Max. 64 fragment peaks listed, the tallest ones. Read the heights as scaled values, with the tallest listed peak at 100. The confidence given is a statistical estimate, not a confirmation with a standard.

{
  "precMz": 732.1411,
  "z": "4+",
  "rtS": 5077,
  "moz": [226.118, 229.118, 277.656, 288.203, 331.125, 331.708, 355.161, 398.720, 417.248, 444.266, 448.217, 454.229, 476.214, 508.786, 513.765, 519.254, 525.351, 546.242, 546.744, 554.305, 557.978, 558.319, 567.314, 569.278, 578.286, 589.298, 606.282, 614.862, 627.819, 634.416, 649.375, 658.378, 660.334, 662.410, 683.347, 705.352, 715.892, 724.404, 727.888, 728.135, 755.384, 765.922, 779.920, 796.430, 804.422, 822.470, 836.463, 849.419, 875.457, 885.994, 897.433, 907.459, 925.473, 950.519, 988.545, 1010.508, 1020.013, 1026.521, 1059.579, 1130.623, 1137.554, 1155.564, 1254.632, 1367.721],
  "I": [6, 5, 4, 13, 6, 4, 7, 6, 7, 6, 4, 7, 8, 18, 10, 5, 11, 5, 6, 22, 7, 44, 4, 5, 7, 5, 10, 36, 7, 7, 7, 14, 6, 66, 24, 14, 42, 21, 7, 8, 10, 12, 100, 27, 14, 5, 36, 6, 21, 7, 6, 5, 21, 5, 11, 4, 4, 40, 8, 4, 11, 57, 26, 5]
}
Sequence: RLAALHPQEVISDQLVETELEHEIR, 99%
PTMs: none
Precursor mass error: -0.1 ppm
Share of listed intensity explained: 82%
Cleavages seen: 18 of 24
Peak identities: 288.20 y2, 417.25 y3, 554.31 y4, 277.66 y4^2+, 683.35 y5, 796.43 y6, 398.72 y6^2+, 925.47 y7, 1026.52 y8, 513.77 y8^2+, 1155.56 y9, 578.29 y9^2+, 1254.63 y10, 627.82 y10^2+, 1367.72 y11, 849.42 y14^2+, 1020.01 y17^2+, 755.38 y19^3+, 525.35 b5, 662.41 b6, 331.71 b6^2+, 444.27 b8^2+, 508.79 b9^2+, 558.32 b10^2+, 614.86 b11^2+, 658.38 b12^2+, 715.89 b13^2+, 779.92 b14^2+, 836.46 b15^2+, 557.98 b15^3+, 885.99 b16^2+, 950.52 b17^2+, 907.46 y7-H2O, 1137.55 y9-H2O, 569.28 y9-H2O^2+, 649.38 b12-H2O^2+, 634.42 a6, 727.89 p-NH3^4+, 226.12 internal PQ, 229.12 internal EV, 331.13 internal SDQ, 355.16 internal PQE, 454.23 internal PQEV, 567.31 internal PQEVI, 728.14 p-NH3^4+ isotope
Apparently also in the isolation window: DAFAALAVVSASGER, charge 2, m/z 732.38; its peaks: 448.22 y4, 476.21 b5, 519.25 y5, 589.30 b6, 606.28 y6, 660.33 b7, 705.35 y7, 804.42 y8, 875.46 y9, 988.55 y10, 1059.58 y11, 1130.62 y12

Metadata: Sample: Methylocystis hydrogenophila. Protease used: trypsin. Analysis was carried out on Q Exactive.